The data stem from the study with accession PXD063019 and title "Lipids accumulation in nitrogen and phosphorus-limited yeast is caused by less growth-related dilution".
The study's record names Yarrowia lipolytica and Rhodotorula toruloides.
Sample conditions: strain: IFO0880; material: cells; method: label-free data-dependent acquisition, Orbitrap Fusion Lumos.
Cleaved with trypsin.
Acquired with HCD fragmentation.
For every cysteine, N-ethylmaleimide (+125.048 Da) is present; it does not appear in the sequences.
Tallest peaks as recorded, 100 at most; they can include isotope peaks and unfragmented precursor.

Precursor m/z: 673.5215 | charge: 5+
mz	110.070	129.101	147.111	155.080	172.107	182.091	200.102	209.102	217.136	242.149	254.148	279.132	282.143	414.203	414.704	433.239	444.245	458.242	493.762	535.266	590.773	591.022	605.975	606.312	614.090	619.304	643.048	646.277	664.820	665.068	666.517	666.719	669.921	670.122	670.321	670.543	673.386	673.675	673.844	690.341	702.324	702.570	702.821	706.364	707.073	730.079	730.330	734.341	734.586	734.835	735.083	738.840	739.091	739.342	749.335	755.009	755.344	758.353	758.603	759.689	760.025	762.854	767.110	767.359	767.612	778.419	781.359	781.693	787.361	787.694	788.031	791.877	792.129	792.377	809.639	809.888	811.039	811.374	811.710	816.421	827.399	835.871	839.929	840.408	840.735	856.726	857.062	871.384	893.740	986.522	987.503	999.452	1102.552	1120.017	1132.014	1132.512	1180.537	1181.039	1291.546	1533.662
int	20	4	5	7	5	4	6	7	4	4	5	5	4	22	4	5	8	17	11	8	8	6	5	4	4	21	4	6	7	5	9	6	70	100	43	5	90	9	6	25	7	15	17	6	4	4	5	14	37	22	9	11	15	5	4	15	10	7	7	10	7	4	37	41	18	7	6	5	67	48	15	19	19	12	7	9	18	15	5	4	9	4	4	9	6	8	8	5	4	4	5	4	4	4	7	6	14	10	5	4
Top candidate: QAVLQQQHAPPTSYRDEETDLEHAGEAGGTK
ID confidence: strong
Mass error: -1.6 ppm
Precursor neutral mass: 3362.571 Da
Order not shown by the fragments: Q1-A2, V3-Q7, P11-D20, L21-E22, G25-E26, A27-T30
Annotation: p-NH3^5 = 670.12 | p-H2O^5 = 669.92 | y22+++ = 787.36 | y22+++ M+1 = 787.69 | p-NH3^5 M+1 = 670.32 | y8 = 690.34 | y9++ = 414.20 | y7 = 619.30 | immonium H = 110.07 | y23+++ = 811.04 | b8-H2O++ = 458.24 | y21+++ = 755.01 | y22+++ M+2 = 788.03 | y23+++ M+1 = 811.37 | y22++ = 1180.54 | b9-H2O++ = 493.76 | y21+++ M+1 = 755.34 | y22++ M+1 = 1181.04 | y9 = 827.40 | y11++ = 535.27 | y24+++ M+1 = 857.06 | y24+++ = 856.73 | b7-H2O = 778.42 | y21++ = 1132.01 | internal-HA = 209.10 | b2 = 200.10 | y21++ M+1 = 1132.51 | a2 = 172.11 | y1 = 147.11 | b9-NH3 = 987.50 | y23+++ M+2 = 811.71 | y5 = 433.24 | y9++ M+1 = 414.70 | y1-H2O = 129.10 | internal-LQ = 242.15 | b3-NH3 = 282.14 | b2-H2O = 182.09 | b9-H2O = 986.52